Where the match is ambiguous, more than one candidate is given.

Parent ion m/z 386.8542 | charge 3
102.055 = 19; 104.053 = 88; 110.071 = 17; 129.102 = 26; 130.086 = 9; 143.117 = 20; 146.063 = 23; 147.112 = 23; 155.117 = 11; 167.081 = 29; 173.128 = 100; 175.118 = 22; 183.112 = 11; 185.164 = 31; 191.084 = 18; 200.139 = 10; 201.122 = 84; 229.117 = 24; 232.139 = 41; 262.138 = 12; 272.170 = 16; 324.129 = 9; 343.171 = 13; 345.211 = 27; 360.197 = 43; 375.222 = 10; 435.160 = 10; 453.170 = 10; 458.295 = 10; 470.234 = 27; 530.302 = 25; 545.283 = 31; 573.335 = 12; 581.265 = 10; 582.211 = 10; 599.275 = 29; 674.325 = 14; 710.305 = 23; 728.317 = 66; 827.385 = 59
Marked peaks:
* 102.055 = immonium E
* 104.053 = immonium M
* 110.071 = immonium H
* 129.102 = y(1)-H2O
* 130.086 = y(1)-NH3
* 147.112 = y(1)
* 191.084 = a(2)
* 324.129 = internal-EGH
* 343.171 = y(9)+++
* 453.170 = internal-EEGH
* 470.234 = y(4)
* 581.265 = y(5)-H2O
* 599.275 = y(5)
* 710.305 = y(6)-H2O
* 728.317 = y(6)
* 827.385 = y(7)
Match: MSLVEEGHEK (99%)
Modified residues: none; Elemental formula: C48H79N13O18S; Theoretical neutral mass: 1157.5387 Da; Intensity explained: 42%; Bond coverage: 6 of 9; Stretches of unproven order: S2-L3, G7-E9

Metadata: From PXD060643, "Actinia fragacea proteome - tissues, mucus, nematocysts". Sample: Actinia fragacea. The peptides come from proteins digested with trypsin. The mass spectrometer used for acquisition was Q Exactive HF.